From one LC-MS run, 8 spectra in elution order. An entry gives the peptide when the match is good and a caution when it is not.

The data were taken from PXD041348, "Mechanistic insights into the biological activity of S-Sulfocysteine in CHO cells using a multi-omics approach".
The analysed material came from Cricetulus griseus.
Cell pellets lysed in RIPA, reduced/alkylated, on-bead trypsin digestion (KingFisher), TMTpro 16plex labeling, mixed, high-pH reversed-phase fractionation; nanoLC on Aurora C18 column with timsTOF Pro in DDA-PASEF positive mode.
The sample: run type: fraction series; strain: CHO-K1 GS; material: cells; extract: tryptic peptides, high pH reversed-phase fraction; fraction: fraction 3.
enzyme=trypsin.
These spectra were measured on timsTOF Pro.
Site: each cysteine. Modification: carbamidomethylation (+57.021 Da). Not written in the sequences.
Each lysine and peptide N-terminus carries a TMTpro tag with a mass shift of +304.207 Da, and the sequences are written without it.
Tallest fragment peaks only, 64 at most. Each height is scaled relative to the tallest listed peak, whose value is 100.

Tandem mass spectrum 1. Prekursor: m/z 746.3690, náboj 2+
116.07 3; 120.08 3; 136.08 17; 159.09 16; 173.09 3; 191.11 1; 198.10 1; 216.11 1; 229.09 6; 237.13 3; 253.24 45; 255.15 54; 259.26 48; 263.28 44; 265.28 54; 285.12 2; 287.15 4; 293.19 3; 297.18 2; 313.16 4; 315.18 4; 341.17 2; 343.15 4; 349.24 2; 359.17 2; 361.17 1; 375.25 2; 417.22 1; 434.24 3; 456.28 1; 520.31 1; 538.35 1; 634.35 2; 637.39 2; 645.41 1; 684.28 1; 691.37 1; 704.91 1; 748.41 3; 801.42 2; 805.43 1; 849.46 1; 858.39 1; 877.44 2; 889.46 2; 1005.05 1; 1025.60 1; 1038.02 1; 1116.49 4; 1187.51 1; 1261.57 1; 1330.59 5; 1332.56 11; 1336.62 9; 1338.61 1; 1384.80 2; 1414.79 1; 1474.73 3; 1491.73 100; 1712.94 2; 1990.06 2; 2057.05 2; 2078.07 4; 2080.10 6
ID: AGSNGWYNYR 50%; alternatively something else 50%
Labelled peaks: 858.39: y6, 1116.49: y9, 520.31: b3, 634.35: b4, 691.37: b5, 877.44: b6, 849.46: a6, 1491.73: p, 136.08: immonium Y, 159.09: immonium W

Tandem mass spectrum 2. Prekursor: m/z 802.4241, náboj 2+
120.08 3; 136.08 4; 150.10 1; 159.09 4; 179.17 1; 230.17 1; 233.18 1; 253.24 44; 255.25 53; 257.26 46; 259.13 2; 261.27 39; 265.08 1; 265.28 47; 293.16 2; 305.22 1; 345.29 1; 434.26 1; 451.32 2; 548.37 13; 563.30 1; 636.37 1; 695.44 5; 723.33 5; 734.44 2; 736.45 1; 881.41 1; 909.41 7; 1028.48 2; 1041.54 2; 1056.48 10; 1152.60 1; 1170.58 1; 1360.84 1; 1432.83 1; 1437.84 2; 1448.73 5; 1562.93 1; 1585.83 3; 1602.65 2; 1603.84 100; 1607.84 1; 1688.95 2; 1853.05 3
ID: EECWFPK 80%; alternatively something else 20%
Labelled peaks: 451.32: y1, 548.37: y2, 695.44: y3, 1041.54: y5, 1170.58: y6, 434.26: b1, 563.30: b2, 723.33: b3, 909.41: b4, 1056.48: b5, 1152.60: y6-H2O, 881.41: a4, 1028.48: a5, 1603.84: p, 120.08: immonium F, 159.09: immonium W, 305.22: whole tag

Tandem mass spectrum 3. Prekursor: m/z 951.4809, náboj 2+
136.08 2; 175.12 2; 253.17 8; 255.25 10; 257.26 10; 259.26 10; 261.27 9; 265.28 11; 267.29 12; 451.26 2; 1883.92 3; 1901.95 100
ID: ALNCCTQLADLYR 60%; alternatively something else 40%
Labelled peaks: 175.12: y1, 451.26: y3, 1901.95: p, 136.08: immonium Y

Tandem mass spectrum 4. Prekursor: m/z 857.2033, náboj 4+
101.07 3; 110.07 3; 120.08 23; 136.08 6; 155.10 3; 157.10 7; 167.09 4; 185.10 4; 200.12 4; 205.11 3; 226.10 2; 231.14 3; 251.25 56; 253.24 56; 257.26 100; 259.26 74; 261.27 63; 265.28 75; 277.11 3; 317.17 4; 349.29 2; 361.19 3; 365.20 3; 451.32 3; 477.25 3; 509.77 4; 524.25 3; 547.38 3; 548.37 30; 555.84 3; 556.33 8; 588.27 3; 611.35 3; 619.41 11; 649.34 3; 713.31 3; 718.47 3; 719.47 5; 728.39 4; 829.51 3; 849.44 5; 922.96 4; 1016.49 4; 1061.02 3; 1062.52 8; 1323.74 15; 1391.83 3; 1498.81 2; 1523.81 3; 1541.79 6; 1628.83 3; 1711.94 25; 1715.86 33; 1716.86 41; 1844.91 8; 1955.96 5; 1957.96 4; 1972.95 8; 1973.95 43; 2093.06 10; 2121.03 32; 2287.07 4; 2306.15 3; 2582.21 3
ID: SSEKAPDMSSSEEFPSFGAQVAPK 90%
Modifications: only the fixed ones
Theoretical neutral mass: 3424.7642 Da
Protein's organism: Cricetulus griseus
Labelled peaks: 451.32: y1, 548.37: y2, 619.41: y3, 718.47: y4, 556.33: b5 2+, 1323.74: b7, 1541.79: b9, 1628.83: b10, 1715.86: b11, 1844.91: b12, 922.96: b12 2+, 1973.95: b13, 2121.03: b14, 1061.02: b14 2+, 829.51: y5-NH3, 1523.81: b9-H2O, 849.44: b11-H2O 2+, 1955.96: b13-H2O, 2287.07: b16-H2O, 101.07: immonium Q, 120.08: immonium F, 1716.86: b11 iso1

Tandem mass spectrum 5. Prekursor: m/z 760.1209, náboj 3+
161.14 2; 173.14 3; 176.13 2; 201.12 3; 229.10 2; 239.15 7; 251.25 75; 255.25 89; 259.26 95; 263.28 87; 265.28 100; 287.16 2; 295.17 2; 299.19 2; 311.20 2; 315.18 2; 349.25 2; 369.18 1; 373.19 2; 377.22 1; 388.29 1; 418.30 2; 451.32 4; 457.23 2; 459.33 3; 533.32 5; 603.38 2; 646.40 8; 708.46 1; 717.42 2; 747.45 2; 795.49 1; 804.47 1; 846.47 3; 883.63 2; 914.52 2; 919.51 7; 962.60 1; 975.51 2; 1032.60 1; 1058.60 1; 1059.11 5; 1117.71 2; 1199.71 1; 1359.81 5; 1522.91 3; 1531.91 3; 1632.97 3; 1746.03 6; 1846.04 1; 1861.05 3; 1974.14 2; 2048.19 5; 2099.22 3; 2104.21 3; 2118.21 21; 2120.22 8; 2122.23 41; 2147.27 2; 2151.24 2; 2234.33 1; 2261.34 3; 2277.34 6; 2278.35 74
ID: LDLTGDLESFKK 90%
Modifications: only the fixed ones
Theoretical neutral mass: 2277.3402 Da
Protein's organism: Cricetulus griseus
Labelled peaks: 451.32: y1, 883.63: y2, 1117.71: y4, 1531.91: y8, 1632.97: y9, 1746.03: y10, 1861.05: y11, 418.30: b1, 533.32: b2, 747.45: b4, 804.47: b5, 919.51: b6, 1032.60: b7, 914.52: b11 2+, 2278.35: p

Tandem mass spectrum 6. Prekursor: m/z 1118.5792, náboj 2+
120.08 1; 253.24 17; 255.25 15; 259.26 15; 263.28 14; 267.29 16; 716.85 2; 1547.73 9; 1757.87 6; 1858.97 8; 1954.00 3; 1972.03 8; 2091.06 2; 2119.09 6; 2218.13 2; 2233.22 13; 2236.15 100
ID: SSDCMKDDPLTLFV 90%
Modifications: only the fixed ones
Theoretical neutral mass: 2235.1412 Da
Labelled peaks: 716.85: b7 2+, 1547.73: b8, 1757.87: b10, 1972.03: b12, 2119.09: b13, 1954.00: b12-H2O, 2091.06: a13, 2236.15: p, 120.08: immonium F

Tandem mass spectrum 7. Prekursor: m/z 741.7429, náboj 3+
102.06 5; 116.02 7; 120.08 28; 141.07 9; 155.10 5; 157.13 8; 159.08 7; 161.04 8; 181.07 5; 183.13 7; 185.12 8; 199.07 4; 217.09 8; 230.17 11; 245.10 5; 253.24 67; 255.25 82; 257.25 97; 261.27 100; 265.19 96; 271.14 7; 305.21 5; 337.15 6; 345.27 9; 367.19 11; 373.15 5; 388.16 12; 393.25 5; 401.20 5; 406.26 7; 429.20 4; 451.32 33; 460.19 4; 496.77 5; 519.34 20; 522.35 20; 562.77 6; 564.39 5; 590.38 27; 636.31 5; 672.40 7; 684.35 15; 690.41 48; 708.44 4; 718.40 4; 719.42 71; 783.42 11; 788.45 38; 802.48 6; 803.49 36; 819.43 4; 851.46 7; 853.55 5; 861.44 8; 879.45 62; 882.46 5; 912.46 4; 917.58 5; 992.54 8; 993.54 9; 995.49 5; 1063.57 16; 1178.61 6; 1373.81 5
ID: TIAECLADELIN[Ammonia-loss]AAK 75%; alternatively something else 25%
Labelled peaks: 451.32: y1, 522.35: y2, 690.41: y4, 803.49: y5, 406.26: b1, 519.34: b2, 590.38: b3, 719.42: b4, 879.45: b5, 992.54: b6, 1063.57: b7, 1178.61: b8, 672.40: y4-H2O, 861.44: b5-H2O, 851.46: a5, 429.20: internal LADE, 102.06: immonium E, 305.21: whole tag, 993.54: b6 iso1

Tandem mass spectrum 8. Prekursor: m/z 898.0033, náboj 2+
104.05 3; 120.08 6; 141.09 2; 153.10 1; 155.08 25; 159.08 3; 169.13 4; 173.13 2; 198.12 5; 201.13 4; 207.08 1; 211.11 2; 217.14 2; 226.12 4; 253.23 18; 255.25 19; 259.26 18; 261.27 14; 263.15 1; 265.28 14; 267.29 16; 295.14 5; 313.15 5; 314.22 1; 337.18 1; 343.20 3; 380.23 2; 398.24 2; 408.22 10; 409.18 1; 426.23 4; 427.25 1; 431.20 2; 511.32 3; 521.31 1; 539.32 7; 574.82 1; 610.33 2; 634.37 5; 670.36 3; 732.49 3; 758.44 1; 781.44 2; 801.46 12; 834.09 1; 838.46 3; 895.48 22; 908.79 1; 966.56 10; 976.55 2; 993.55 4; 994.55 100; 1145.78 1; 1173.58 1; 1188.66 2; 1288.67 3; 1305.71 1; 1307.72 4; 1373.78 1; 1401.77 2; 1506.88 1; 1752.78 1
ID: SLEFGGVPGASLIML 90%
Modifications: only the fixed ones
Theoretical neutral mass: 1793.9922 Da
Protein's organism: Cricetulus griseus
Labelled peaks: 801.46: y8, 634.37: b3, 781.44: b4, 838.46: b5, 895.48: b6, 994.55: b7, 976.55: b7-H2O, 1401.77: b12-H2O, 966.56: a7, 226.12: internal PGA, 313.15: internal PGAS, 426.23: internal PGASL, 539.32: internal PGASLI, 104.05: immonium M, 120.08: immonium F